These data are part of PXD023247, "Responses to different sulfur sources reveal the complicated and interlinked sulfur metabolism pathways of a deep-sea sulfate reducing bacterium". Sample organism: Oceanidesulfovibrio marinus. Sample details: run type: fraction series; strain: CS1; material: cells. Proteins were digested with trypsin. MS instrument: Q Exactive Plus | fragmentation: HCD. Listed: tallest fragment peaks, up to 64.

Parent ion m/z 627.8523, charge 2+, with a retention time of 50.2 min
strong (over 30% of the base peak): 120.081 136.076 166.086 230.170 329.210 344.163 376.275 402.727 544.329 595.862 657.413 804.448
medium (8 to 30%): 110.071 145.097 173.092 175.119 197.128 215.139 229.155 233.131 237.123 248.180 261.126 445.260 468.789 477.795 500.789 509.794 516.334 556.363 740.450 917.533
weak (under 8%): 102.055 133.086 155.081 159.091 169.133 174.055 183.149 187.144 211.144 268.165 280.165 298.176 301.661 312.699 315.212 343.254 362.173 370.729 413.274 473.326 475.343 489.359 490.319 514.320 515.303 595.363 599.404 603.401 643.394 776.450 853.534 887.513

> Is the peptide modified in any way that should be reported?
Yes. Modification entry: a TMT 6/10/11-plex tag on the N-terminus and oxidation on M5.

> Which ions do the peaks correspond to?
b4 (657.413), b3 (544.329), immonium F (120.081), b5 (804.448), internal M[Oxidation]IT-H2O (344.163), whole tag (230.170), y1 (166.086), y2 (237.123), b2 (445.260), b5-CH4SO (740.450), a3 (516.334), b6 (917.533), internal M[Oxidation]IT (362.173), a5 (776.450), b6-CH4SO (853.534)

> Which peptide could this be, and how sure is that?
[TMT6plex]-SQVIM[Oxidation]ITAF
Confidence in the match: 0.99

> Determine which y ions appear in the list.
y1 and y2.

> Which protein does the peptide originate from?
Response regulator (E8L03_06705, A0ABX6NDJ0), residues 76 to 84 (shared; other genes: 1).